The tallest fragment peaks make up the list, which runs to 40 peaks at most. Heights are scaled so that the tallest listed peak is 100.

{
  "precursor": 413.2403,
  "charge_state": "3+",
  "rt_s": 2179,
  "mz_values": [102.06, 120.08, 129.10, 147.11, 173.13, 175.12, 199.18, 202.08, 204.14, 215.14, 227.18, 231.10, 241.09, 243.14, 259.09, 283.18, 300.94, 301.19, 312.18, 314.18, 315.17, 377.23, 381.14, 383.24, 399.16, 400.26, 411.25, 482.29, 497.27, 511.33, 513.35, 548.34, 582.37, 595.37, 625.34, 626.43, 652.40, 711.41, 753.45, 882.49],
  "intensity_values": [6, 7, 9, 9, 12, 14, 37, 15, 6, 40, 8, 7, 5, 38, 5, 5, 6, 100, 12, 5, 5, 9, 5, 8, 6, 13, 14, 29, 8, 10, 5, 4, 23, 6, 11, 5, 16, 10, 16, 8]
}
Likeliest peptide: IIEETGLAVHR, 99%
Mods: none; Calculated monoisotopic mass: 1236.6826 Da; Backbone bonds with an ion: 9 of 10; Source protein: Methylglyoxal synthase (mgsA, A0A4R9CJ63); Location: 41-51
Matched peaks:
y1 175.12
y2 312.18
y3 411.25
y4 482.29
y5 595.37
y6 652.40
y7 753.45
y7(2+) 377.23
y8 882.49
b2 227.18
y9-H2O(2+) 497.27
a2 199.18
immonium E 102.06
Looks chimeric with: IEAPIPGK/2 at m/z 412.75, with y1 147.11, y2 204.14, b2 243.14, y3 301.19, b3 314.18, y5 511.33, y6 582.37, y7 711.41

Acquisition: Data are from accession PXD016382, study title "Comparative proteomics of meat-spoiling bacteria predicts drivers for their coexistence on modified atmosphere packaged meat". Conditions of this sample: material: bacterial cells; medium: meat simulation medium; time: exponential growth phase. The digestion used trypsin. Fragmentation by HCD; spectra measured on Q Exactive HF-X.